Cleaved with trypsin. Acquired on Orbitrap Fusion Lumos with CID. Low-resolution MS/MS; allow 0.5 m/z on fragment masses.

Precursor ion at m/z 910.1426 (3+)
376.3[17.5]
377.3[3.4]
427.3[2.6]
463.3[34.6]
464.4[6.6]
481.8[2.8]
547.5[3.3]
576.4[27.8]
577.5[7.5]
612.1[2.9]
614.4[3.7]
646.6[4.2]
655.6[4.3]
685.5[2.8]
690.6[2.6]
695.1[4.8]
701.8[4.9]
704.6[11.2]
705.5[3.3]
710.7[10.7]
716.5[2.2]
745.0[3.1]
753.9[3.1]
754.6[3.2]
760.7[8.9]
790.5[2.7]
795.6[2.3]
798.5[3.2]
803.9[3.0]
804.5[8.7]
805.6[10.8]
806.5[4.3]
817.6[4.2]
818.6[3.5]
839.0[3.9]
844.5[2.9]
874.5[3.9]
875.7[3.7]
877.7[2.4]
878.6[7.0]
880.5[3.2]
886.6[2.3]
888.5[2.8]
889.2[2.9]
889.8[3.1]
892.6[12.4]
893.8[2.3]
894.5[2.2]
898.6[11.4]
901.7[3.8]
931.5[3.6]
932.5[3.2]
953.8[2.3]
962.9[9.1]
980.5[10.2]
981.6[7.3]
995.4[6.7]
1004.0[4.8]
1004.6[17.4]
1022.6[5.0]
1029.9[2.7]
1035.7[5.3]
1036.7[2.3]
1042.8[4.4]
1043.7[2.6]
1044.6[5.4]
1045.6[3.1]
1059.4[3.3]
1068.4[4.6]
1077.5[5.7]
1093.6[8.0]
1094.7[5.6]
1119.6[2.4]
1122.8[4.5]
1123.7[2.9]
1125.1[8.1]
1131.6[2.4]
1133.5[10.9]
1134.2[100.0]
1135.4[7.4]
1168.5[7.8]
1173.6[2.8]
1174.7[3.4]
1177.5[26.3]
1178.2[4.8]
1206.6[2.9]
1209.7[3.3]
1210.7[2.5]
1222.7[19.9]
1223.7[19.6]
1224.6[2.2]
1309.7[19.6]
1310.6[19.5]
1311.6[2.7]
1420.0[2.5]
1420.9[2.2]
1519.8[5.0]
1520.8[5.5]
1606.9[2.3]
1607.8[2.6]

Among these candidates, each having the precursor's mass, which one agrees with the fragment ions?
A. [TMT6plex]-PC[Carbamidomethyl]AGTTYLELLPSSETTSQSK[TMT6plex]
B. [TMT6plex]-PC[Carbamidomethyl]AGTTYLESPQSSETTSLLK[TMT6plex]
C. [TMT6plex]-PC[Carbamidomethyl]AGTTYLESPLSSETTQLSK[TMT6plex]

C: [TMT6plex]-PC[Carbamidomethyl]AGTTYLESPLSSETTQLSK[TMT6plex]. How many b and y ions does each candidate match? 11 for A, 13 for B and 21 for C.

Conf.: high
Interpreted peaks: y(1) 376.3 | y(1) isotope 377.3 | y(2) 463.3 | y(2) isotope 464.4 | y(3) 576.4 | y(3) isotope 577.5 | y(4) 704.6 | y(4) isotope 705.5 | y(11)++ 710.7 | b(5) 716.5 | b(12)++ 760.7 | y(5) 805.6 | y(5) isotope 806.5 | b(6) 817.6 | b(16)++ 962.9 | b(7) 980.5 | b(7) isotope 981.6 | y(7) 1035.7 | y(7) isotope 1036.7 | b(8) 1093.6 | b(8) isotope 1094.7 | y(8) 1122.8 | y(8) isotope 1123.7 | b(19)++ 1133.5 | b(20)++ 1177.5 | y(9) 1209.7 | y(9) isotope 1210.7 | b(9) 1222.7 | b(10) 1309.7 | b(10) isotope 1310.6 | y(11) 1420.0 | y(11) isotope 1420.9 | b(12) 1519.8 | b(12) isotope 1520.8 | b(13) 1606.9 | b(13) isotope 1607.8